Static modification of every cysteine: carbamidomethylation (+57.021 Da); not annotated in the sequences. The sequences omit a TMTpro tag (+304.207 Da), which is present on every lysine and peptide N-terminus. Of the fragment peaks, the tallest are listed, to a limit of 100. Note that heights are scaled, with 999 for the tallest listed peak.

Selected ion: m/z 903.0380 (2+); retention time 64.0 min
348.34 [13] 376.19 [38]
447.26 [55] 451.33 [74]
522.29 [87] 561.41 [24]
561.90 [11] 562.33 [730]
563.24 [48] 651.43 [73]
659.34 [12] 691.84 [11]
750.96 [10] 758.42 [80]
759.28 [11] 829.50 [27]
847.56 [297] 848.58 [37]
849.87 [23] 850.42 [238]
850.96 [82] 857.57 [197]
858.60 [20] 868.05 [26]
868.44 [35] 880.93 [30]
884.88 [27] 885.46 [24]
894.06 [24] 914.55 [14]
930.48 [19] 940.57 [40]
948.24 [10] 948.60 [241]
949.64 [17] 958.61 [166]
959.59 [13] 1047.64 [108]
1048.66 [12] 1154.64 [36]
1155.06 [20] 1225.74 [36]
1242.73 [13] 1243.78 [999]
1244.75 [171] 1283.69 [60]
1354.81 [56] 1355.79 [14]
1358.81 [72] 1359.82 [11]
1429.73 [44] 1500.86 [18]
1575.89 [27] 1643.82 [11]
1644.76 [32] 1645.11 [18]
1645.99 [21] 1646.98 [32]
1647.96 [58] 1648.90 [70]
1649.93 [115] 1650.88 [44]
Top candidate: AADPVVTPVEAK
Probability correct: 0.99
Elemental formula: C69[13C]14H139N15[15N]4O24
Explained intensity: 78%
Bonds covered: 10 of 11
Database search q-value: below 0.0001
Organism: Streptomyces formicae
Stretches of unproven order: P8-V9
Marked peaks: 1243.78 [y9]; 562.33 [b3]; 847.56 [y5]; 948.60 [y6]; 857.57 [b6]; 1244.75 [y9 M+1]; 958.61 [b7]; 1047.64 [y7]; 522.29 [y2]; 758.42 [b5]; 451.33 [y1]; 651.43 [y3]; 1358.81 [y10]; 1283.69 [b10]; 1354.81 [b11]; 447.26 [b2]; 563.24 [b3 M+1]; 1429.73 [y11]; 940.57 [b7-H2O]; 376.19 [b1]; 848.58 [y5 M+1]; 1225.74 [y9-H2O]; 1154.64 [b9]; 894.06 [parent-H2O++]; 858.60 [b6 M+1]; 949.64 [y6 M+1]; 1355.79 [b11 M+1]; 959.59 [b7 M+1]; 659.34 [b4]; 1048.66 [y7 M+1]; 759.28 [b5 M+1]; 1359.82 [y10 M+1]

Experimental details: Source organism: Streptomyces formicae. Sample conditions: material: whole-cell biomass; medium: SFM agar; time: 5 days growth. Cleavage enzyme: trypsin. Instrument used: Orbitrap Eclipse. Fragmentation used: CID. Expect fragment mass errors of up to 0.5 m/z.